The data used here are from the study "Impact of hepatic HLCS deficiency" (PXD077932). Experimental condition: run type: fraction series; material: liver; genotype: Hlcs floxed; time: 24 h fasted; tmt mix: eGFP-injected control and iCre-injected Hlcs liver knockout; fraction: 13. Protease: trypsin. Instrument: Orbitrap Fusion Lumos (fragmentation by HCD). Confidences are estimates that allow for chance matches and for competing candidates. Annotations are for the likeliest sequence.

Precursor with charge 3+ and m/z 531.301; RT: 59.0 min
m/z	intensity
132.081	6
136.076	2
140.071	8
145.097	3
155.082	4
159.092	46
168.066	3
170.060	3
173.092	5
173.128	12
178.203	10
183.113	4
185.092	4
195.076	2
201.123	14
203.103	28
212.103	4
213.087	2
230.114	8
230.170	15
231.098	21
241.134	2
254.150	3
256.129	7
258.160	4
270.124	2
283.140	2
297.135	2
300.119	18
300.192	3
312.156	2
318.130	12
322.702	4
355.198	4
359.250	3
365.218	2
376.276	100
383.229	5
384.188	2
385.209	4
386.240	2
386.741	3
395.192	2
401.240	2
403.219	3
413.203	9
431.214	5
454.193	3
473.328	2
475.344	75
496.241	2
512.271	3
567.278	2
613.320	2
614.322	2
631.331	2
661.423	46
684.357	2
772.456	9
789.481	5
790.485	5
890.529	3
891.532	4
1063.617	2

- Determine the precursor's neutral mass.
  1590.881 Da [(m/z − 1.00728) × 3].

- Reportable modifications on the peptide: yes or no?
  Yes: a TMT 6/10/11-plex tag on K12.

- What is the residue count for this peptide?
  12 residues.

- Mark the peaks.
  145.097 -> internal-TA-CO; 155.082 -> internal-TA-H2O; 159.092 -> imm(W); 173.092 -> internal-TA; 173.128 -> internal-SI-CO; 183.113 -> internal-SI-H2O; 201.123 -> internal-SI; 203.103 -> a2+; 212.103 -> internal-TQ-H2O; 213.087 -> b2-H2O+; 230.114 -> internal-TQ; 230.170 -> whole tag; 231.098 -> b2+; 300.119 -> b3-H2O+; 300.192 -> internal-SIV; 318.130 -> b3+; 322.702 -> y3-NH3++; 359.250 -> y1-NH3+; 376.276 -> y1+; 401.240 -> internal-SIVT; 403.219 -> a4+; 413.203 -> b4-H2O+; 431.214 -> b4+; 475.344 -> y2+; 512.271 -> b5-H2O+; 613.320 -> b6-H2O+; 631.331 -> b6+; 661.423 -> y3+; 684.357 -> b7-H2O+; 772.456 -> y4-NH3+; 789.481 -> y4+; 890.529 -> y5+; 891.532 -> y5+ isotope

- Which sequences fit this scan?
  #1 TESIVTATQWVK[+229.1629] - secure